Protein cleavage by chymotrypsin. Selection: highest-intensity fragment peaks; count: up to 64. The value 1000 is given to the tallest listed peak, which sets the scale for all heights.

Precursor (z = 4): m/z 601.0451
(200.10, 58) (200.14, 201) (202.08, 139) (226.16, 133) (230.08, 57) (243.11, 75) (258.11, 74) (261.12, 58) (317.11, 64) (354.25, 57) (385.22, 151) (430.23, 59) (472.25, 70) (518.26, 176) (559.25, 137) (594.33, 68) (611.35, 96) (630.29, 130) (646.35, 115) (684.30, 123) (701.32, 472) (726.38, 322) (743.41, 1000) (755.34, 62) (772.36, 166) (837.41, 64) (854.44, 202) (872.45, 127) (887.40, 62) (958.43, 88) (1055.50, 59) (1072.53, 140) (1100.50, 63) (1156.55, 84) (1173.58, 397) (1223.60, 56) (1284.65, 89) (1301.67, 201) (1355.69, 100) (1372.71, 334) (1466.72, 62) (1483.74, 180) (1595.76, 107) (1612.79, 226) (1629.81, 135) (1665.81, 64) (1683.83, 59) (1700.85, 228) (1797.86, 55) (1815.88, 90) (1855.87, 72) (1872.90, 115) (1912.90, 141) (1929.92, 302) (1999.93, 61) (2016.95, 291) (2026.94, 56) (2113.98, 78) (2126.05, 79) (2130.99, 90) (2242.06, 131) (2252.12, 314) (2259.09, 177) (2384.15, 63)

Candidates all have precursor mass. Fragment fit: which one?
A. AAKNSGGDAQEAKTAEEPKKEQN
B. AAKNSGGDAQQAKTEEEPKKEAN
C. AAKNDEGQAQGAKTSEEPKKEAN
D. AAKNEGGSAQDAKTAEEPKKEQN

AAKNSGGDAQEAKTAEEPKKEQN, candidate A. b and y ions that find a matching peak: 22 for A, 12 for B, 4 for C and 14 for D.

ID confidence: very strong
Explained peaks:
743.41 y6
701.32 b8
1173.58 y10
1372.71 y12
726.38 y6-NH3
1929.92 y18
2016.95 y19
1700.85 y15
1612.79 y14-NH3
854.44 y7-H2O
200.14 int AK
1301.67 y11
1483.74 y13-H2O
2259.09 y21
518.26 y4
772.36 b9
385.22 b4
1912.90 y18-NH3
1072.53 y9
202.08 int NS
1629.81 y14
226.16 int PK
2242.06 y21-NH3
872.45 y7
684.30 b8-NH3
1872.90 y17
646.35 y5
1355.69 y12-NH3
611.35 int PKKEQ
1815.88 y16
2130.99 y20
1284.65 y11-NH3
1156.55 y10-NH3
2113.98 y20-NH3
243.11 y2-H2O
258.11 int QE
1855.87 y17-NH3
472.25 b5
317.11 int SGGD
1100.50 b12
755.34 b9-NH3
1999.93 y19-NH3
1683.83 y15-NH3
1055.50 y9-NH3
430.23 int EAKT
200.10 int AQ
261.12 y2
354.25 int PKK
230.08 int GGD
1797.86 y16-H2O